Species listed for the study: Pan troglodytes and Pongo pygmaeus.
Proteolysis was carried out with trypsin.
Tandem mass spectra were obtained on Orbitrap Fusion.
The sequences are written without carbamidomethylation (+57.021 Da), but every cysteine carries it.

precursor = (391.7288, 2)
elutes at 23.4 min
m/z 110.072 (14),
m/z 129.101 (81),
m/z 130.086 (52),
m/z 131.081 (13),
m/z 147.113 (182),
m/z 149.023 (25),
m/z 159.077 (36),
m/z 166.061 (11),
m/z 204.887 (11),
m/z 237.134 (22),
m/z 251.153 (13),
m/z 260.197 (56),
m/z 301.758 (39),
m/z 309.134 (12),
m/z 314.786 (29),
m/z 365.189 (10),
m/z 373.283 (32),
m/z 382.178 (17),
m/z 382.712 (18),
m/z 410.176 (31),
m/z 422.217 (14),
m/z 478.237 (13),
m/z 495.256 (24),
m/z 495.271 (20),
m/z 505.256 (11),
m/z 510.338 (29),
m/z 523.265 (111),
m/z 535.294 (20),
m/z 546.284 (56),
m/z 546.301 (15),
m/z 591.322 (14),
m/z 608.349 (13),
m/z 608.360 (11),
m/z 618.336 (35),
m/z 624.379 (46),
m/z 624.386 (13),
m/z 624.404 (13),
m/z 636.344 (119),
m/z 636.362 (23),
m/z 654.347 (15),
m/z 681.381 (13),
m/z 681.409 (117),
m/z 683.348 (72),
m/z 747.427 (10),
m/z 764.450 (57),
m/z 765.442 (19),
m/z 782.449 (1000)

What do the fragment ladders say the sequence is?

The uncharged mass of the precursor at m/z 391.7288 (2+) is 781.443 Da.

y ions in order from the C-terminus, measured from water plus a proton (19.018):
y1 147.113: +128.095 = K
y2 260.197: +113.084 = L/I
y3 373.283: +113.086 = L/I
y4 510.338: +137.055 = H
y5 624.386: +114.048 = N
y6 681.409: +57.023 = G
From the final y ion to the whole peptide (MH+): 101.04 = T

b ions read from the N-terminal end; the starting point is a proton (1.007):
b2 159.077: +158.070 = a gap (could be A + S, or G + T, in either order)
b4 410.176: +251.099 = a gap (could be H + N, in either order)
b5 523.265: +113.089 = L/I
b6 636.344: +113.079 = L/I
From the last b ion to the whole peptide (MH+ - H2O): 128.10 = K

Result: TGNHILK, 781.445 Da (calculated). The ladders do not distinguish L from I.

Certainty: 0.99
Interpreted peaks:
- 147.113: y1
- 260.197: y2
- 373.283: y3
- 510.338: y4
- 624.386: y5
- 681.409: y6
- 159.077: b2
- 410.176: b4
- 523.265: b5
- 636.344: b6
- 129.101: y1-H2O
- 130.086: y1-NH3
- 505.256: b5-H2O
- 618.336: b6-H2O
- 131.081: a2
- 495.271: a5
- 309.134: GNH internal
- 422.217: GNHI internal
- 110.072: immonium H